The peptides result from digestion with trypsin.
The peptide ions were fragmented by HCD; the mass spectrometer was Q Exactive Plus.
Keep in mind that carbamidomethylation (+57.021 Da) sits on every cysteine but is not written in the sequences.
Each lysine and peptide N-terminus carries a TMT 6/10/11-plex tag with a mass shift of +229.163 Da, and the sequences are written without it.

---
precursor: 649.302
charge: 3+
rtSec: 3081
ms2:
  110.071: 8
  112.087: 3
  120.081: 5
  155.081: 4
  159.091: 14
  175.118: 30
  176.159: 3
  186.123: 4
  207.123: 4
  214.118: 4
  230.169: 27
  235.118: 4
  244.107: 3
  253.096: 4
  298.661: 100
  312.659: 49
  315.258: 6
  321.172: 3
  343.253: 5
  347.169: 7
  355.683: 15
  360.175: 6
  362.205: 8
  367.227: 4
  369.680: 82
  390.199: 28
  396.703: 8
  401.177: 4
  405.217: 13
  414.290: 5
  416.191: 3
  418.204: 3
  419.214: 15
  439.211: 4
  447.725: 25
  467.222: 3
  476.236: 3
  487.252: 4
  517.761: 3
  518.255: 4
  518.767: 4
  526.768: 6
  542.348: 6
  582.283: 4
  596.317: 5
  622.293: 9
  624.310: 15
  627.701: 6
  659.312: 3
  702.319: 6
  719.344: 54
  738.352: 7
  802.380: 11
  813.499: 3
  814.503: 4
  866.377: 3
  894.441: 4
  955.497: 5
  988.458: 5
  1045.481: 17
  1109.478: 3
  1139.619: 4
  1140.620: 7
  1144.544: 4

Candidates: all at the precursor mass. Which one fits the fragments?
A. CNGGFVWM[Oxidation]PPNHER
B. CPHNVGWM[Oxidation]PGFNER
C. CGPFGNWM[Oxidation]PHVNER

Select B (CPHNVGWM[Oxidation]PGFNER). Matched ions (b and y): 2 for A, 16 for B and 3 for C.

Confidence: almost certain, 99%
Fragment ions:
- immonium H, 110.071
- immonium R-NH3, 112.087
- immonium F, 120.081
- internal-PG, 155.081
- immonium W, 159.091
- y1, 175.118
- internal-NV-CO, 186.123
- internal-PH-CO, 207.123
- internal-NV, 214.118
- whole tag, 230.169
- internal-PH, 235.118
- internal-GW, 244.107
- b3²⁺, 312.659
- y6²⁺, 360.175
- a1, 362.205
- b4²⁺, 369.680
- b1, 390.199
- y3-NH3, 401.177
- internal-PGFN, 416.191
- y3, 418.204
- b5²⁺, 419.214
- b6-NH3²⁺, 439.211
- b6²⁺, 447.725
- b2, 487.252
- a3, 596.317
- y5, 622.293
- b3, 624.310
- y6-NH3, 702.319
- y6, 719.344
- b4, 738.352
- y7-CH4SO, 802.380
- y7, 866.377
- b6, 894.441
- y8-CH4SO, 988.458
- y9-CH4SO, 1045.481
- y9, 1109.478
- y10-CH4SO, 1144.544